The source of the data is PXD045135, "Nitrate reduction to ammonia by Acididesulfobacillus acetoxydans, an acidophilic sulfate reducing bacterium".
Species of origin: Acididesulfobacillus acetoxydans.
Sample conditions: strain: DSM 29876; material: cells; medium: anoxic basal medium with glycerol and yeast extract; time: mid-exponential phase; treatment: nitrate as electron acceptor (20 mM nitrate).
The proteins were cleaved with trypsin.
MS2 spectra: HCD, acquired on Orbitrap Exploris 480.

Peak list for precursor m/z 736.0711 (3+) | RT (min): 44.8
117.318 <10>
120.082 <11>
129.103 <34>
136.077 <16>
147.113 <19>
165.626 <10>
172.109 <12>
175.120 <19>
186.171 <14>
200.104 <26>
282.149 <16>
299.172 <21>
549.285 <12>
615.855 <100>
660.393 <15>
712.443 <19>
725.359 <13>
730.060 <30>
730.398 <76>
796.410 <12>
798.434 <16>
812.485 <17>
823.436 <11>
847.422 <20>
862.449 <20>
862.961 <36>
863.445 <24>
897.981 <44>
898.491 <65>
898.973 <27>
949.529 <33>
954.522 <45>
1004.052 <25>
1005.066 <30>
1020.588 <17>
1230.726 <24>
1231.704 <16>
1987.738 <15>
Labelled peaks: 147.11 [y1], 847.42 [y9], 862.45 [y16 2+], 897.98 [y17 2+], 954.52 [y18 2+], 1004.05 [y19 2+], 200.10 [b2], 299.17 [b3], 129.10 [y1-H2O], 282.15 [b3-NH3], 172.11 [a2], 730.06 [precursor-H2O 3+], 730.40 [precursor-NH3 3+]
Proposed sequence: QAVLAEEIHRLVASLGEDAGK, 90%
Protein match: Methyl-accepting chemotaxis (MCP) signaling domain protein (DEACI_0302, A0A8S0X739)
Protein positions: 153-173
Taxon: Acididesulfobacillus acetoxydans
Precursor neutral mass: 2205.191 Da